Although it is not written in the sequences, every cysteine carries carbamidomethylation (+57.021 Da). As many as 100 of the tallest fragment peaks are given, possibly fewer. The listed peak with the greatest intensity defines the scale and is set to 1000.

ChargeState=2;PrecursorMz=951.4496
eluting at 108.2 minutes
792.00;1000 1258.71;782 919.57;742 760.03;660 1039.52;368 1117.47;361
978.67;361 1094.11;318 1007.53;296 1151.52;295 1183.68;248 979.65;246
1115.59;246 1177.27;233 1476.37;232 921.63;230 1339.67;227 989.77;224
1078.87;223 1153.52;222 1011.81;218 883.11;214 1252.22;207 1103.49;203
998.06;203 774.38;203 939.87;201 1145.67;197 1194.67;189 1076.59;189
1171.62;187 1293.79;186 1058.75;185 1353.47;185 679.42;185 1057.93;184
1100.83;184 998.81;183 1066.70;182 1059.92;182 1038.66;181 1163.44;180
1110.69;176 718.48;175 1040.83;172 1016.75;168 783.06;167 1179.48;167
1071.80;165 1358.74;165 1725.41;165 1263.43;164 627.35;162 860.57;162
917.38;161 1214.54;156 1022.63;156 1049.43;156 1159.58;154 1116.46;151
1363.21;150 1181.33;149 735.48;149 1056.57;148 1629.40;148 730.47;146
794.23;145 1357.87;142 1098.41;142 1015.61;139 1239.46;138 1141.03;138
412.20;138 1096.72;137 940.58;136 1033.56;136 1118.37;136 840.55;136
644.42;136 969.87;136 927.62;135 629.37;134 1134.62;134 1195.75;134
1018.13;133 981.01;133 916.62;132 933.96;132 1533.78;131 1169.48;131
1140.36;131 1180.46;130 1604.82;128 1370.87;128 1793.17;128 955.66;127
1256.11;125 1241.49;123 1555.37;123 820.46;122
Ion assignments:
* 629.37 = y5
* 730.47 = y6
* 1171.62 = y9
* 1258.71 = y10
* 679.42 = y11++
* 792.00 = y13++
* 644.42 = b6
* 1153.52 = y9-H2O
* 1339.67 = y11-H2O
* 627.35 = b6-NH3
* 1007.53 = b9-H2O or y8-NH3
Putative peptide: [Formyl]-SGFPQVSM[Oxidation]FFTHTFPK
Reliability: 0.15
Runners-up: S[Formyl]GFPQVSM[Oxidation]FFTHTFPK - 0.10; anything else - 0.75
The site of the modification is ambiguous.

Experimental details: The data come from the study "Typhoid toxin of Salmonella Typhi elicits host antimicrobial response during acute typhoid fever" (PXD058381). Sample source (organism): Homo sapiens. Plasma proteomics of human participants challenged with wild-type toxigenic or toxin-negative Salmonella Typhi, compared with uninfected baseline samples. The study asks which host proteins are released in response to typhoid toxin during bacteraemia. Experimental condition: material: blood plasma, immunodepleted of 14 abundant proteins. Proteins were cut into peptides with trypsin. Instrument: LTQ Orbitrap Elite (fragmentation by CID). MS2 resolution: low (0.5 m/z tolerance).